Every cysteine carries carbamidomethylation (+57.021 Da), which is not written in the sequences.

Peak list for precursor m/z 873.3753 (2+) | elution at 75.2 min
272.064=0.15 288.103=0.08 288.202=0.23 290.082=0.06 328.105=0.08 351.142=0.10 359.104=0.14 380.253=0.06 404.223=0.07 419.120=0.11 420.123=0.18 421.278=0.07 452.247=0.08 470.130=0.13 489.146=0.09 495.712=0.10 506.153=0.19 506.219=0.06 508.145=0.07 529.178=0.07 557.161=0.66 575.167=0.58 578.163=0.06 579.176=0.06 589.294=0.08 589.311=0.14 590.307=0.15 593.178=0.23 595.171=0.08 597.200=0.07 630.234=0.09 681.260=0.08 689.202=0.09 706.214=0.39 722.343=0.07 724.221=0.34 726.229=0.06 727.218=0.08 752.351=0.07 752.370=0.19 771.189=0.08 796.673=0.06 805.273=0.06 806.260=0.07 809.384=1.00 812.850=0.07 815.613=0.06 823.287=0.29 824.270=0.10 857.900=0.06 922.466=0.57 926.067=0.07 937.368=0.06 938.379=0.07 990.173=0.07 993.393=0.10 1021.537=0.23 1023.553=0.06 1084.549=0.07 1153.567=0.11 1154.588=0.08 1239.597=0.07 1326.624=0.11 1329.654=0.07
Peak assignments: 809.384 -> y6+ | 922.466 -> y7+ | 1021.537 -> y8+ | 288.202 -> y2+ | 752.370 -> y5+ | 420.123 -> b3+ | 589.311 -> y4+ | 1326.624 -> y11+ | 824.270 -> b7+ | 489.146 -> b4-H2O+ | 1239.597 -> y10+ | 938.379 -> b8+ isotope | 806.260 -> b7-H2O+ | 937.368 -> b8+
Putative peptide: (+43.01)-SCESSMVLGYWDIR
Confidence: probable
Elemental formula: C74H112N20O25S2
Theoretical neutral mass: 1744.7549 Da
Precursor mass error: -10.8 ppm
Share of listed intensity explained: 33%
Backbone bonds with an ion: 8 of 13
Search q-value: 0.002

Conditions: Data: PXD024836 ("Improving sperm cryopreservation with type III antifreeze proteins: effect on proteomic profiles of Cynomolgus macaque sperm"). Experimental condition: organism: Macaca fascicularis; material: sperm. The digesting enzyme was trypsin. Tandem mass spectra were obtained on timsTOF Pro.